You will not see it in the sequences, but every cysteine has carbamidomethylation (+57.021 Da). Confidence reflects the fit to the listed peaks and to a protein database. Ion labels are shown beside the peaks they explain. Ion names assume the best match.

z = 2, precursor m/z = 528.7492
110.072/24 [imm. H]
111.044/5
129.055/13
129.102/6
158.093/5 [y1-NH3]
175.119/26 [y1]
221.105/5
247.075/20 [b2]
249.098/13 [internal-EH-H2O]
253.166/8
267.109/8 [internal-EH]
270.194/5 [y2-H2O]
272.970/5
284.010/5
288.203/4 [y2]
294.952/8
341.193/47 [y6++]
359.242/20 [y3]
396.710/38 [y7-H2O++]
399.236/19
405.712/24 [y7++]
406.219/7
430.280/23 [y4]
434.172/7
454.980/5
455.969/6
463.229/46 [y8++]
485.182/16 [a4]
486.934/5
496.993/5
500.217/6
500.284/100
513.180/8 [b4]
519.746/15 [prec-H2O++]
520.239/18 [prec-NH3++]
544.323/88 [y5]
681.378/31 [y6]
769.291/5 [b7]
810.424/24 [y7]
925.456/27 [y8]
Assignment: MDEHNAALR (very strong)
Mods: none
Elemental formula: C42H69N15O15S
Calculated mass: 1055.4818 Da
Precursor mass error: +1.9 ppm
Bond coverage: 8 of 8
Taxon: Homo sapiens
Measured neutral mass: 1055.484 Da

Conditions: Organism of origin: Homo sapiens. Tandem mass spectra were obtained by HCD.